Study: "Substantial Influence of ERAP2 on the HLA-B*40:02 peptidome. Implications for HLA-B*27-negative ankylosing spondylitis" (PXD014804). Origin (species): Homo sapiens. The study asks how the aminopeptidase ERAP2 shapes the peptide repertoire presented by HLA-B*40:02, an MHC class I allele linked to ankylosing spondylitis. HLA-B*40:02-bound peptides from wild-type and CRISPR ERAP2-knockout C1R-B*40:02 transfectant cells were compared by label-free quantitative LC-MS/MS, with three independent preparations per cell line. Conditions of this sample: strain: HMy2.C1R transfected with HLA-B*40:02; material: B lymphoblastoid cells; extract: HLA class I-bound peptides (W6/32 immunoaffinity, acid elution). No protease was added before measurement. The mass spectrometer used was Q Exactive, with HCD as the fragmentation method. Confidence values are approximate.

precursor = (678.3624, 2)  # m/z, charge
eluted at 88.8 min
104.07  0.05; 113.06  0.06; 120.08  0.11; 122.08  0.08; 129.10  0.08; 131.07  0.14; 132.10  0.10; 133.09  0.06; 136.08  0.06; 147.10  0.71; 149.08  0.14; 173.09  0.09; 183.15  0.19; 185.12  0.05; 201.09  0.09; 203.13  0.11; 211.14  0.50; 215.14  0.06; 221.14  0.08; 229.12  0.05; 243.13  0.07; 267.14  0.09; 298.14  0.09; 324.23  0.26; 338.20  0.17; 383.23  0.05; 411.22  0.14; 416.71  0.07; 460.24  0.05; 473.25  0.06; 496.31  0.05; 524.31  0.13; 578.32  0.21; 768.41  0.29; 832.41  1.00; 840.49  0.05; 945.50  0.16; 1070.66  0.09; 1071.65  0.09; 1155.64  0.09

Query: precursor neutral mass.
The m/z less the proton mass (1.00728), all multiplied by 2, is 1354.710 Da.

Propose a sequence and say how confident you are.
1. AEPLLPWNRM(ox)L: secure, 98%

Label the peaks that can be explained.
* 132.10 = y(1)
* 832.41 = y(6)
* 416.71 = y(6)²⁺
* 945.50 = y(7)
* 473.25 = y(7)²⁺
* 1155.64 = y(9)
* 578.32 = y(9)²⁺
* 201.09 = b(2)
* 298.14 = b(3)
* 411.22 = b(4)
* 524.31 = b(5)
* 215.14 = y(2)-CH4SO
* 768.41 = y(6)-CH4SO
* 173.09 = a(2)
* 383.23 = a(4)
* 496.31 = a(5)
* 324.23 = internal PLL

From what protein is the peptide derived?
5'-3' exoribonuclease 2 (XRN2, Q9H0D6), residues 887 to 897.